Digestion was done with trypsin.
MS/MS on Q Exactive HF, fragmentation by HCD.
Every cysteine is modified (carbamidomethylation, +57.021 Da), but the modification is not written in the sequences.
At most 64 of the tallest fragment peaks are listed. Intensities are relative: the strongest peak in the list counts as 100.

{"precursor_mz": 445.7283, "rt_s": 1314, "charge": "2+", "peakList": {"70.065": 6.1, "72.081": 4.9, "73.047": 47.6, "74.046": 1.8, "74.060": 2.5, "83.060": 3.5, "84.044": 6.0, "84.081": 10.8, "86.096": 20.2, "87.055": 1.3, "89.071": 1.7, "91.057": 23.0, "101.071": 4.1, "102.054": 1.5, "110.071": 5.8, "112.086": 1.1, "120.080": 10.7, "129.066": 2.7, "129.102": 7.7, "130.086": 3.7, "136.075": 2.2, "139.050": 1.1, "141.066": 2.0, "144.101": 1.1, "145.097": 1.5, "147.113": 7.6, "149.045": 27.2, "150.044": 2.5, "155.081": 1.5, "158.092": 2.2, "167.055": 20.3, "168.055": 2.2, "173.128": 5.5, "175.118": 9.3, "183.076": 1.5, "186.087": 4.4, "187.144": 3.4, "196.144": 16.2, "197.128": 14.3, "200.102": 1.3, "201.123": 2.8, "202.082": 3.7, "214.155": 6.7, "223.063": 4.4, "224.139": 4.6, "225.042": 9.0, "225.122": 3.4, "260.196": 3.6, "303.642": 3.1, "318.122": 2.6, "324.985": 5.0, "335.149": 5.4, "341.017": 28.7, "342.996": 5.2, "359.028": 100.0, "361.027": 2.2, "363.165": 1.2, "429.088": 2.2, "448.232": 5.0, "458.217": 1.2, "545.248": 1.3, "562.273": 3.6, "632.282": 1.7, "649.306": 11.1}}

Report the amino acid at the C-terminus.
Arginine, symbol R.

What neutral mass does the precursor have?
Neutral mass: 889.442 Da; formula: (m/z − 1.00728) × 2.

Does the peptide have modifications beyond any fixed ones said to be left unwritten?
Negative.

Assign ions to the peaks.
175.118 -> y1; 335.149 -> y2; 448.232 -> y3; 562.273 -> y4; 649.306 -> y5; 158.092 -> y1-NH3; 318.122 -> y2-NH3; 545.248 -> y4-NH3; 632.282 -> y5-NH3; 224.139 -> b2-H2O; 225.122 -> b2-NH3; 101.071 -> a1; 214.155 -> a2; 84.044 -> Imm-Q-NH3; 86.096 -> Imm-L/I; 87.055 -> Imm-N; 112.086 -> Imm-R-NH3

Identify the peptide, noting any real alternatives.
QLSNLCR
Certainty: almost certain
Alternatives: none close

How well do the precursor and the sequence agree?
The theoretical value, m/z 445.7293, yields a relative error of -2.2 ppm.